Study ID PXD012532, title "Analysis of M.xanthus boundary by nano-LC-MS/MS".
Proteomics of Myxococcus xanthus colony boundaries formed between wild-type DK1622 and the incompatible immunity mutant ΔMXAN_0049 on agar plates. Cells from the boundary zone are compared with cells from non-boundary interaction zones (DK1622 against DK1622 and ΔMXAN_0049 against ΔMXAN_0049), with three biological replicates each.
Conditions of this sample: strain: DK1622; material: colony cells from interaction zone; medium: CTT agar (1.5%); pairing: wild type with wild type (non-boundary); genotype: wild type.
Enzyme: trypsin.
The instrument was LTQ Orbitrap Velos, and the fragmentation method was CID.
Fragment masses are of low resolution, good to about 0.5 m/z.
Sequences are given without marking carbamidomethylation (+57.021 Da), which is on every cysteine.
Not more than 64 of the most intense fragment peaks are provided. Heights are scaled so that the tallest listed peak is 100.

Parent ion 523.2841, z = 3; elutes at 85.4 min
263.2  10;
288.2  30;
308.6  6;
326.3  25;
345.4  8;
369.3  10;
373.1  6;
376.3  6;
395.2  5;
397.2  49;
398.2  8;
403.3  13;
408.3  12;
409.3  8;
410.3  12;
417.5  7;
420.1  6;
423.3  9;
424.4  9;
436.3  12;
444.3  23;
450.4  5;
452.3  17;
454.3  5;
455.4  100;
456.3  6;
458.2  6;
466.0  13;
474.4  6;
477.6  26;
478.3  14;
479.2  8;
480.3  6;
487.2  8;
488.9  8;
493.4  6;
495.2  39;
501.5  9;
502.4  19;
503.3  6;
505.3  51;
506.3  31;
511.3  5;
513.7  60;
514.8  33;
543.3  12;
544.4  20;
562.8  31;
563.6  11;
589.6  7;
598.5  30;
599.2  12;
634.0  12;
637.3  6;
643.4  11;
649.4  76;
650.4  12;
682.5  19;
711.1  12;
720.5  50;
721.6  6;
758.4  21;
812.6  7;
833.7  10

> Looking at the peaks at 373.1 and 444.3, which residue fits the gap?
It works out to 71.2, which fits alanine (A) (residue mass 71.0).

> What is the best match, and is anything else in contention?
1) FGPAAVAPLFDIHGR (confidence 0.99)

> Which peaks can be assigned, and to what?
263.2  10 [unassigned];
288.2  30 [unassigned];
308.6  6 [unassigned];
326.3  25 [unassigned];
345.4  8 [unassigned];
369.3  10 [y3];
373.1  6 [b4];
376.3  6 [unassigned];
395.2  5 [unassigned];
397.2  49 [unassigned];
398.2  8 [unassigned];
403.3  13 [unassigned];
408.3  12 [unassigned];
409.3  8 [unassigned];
410.3  12 [unassigned];
417.5  7 [unassigned];
420.1  6 [unassigned];
423.3  9 [unassigned];
424.4  9 [unassigned];
436.3  12 [unassigned];
444.3  23 [b5];
450.4  5 [unassigned];
452.3  17 [unassigned];
454.3  5 [unassigned];
455.4  100 [y13+++];
456.3  6 [unassigned];
458.2  6 [unassigned];
466.0  13 [unassigned];
474.4  6 [unassigned];
477.6  26 [unassigned];
478.3  14 [unassigned];
479.2  8 [unassigned];
480.3  6 [unassigned];
487.2  8 [unassigned];
488.9  8 [unassigned];
493.4  6 [unassigned];
495.2  39 [unassigned];
501.5  9 [unassigned];
502.4  19 [unassigned];
503.3  6 [unassigned];
505.3  51 [unassigned];
506.3  31 [unassigned];
511.3  5 [unassigned];
513.7  60 [y9++];
514.8  33 [unassigned];
543.3  12 [b6];
544.4  20 [unassigned];
562.8  31 [y10++];
563.6  11 [unassigned];
589.6  7 [unassigned];
598.5  30 [y11++];
599.2  12 [unassigned];
634.0  12 [y12++];
637.3  6 [unassigned];
643.4  11 [unassigned];
649.4  76 [unassigned];
650.4  12 [unassigned];
682.5  19 [y13++];
711.1  12 [y14++];
720.5  50 [unassigned];
721.6  6 [unassigned];
758.4  21 [unassigned];
812.6  7 [unassigned];
833.7  10 [unassigned]

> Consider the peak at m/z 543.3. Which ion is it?
The peak at m/z 543.3 comes from b6, that is, the first 6 residues (FGPAAV), charge 1+.

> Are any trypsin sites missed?
The peptide contains none.

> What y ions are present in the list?
y3, y9, y10, y11, y12, y13 and y14.